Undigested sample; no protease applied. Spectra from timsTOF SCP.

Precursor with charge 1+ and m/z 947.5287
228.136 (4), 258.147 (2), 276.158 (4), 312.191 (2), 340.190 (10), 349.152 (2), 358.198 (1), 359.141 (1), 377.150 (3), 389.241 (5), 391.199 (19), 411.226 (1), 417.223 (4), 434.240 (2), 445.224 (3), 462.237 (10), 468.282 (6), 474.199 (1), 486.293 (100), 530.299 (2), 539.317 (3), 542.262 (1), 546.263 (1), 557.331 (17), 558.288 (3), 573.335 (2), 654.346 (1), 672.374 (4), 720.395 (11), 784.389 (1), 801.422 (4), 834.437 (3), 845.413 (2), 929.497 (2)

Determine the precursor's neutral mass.
946.521 Da, where the mass equals 1 times (m/z − 1.00728).

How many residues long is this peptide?
8 residues in total.

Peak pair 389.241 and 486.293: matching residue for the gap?
Difference 97.052, in line with proline (P) (residue mass 97.053).

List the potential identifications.
1) LNYAPLEK (confidence 99%)

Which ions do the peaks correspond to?
228.136 is b2 | 258.147 is y2-H2O | 276.158 is y2 | 340.190 is PLE internal | 349.152 is NYA internal | 389.241 is y3 | 391.199 is b3 | 411.226 is APLE internal | 434.240 is a4 | 462.237 is b4 | 468.282 is y4-H2O | 486.293 is y4 | 539.317 is y5-H2O | 542.262 is b5-NH3 | 557.331 is y5 | 672.374 is b6 | 720.395 is y6 | 784.389 is b7-NH3 | 801.422 is b7 | 834.437 is y7

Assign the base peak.
The signal at m/z 486.293 corresponds to y4, namely the last 4 residues (PLEK), charge 1+.

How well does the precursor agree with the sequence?
The mass error is +9.5 ppm, as the calculated m/z is 947.5197.

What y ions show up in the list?
y2, y3, y4, y5, y6 and y7.

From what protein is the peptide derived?
DNA-directed RNA polymerases I, II, and III subunit RPABC5 (POLR2L, P62875), residues 60 to 67.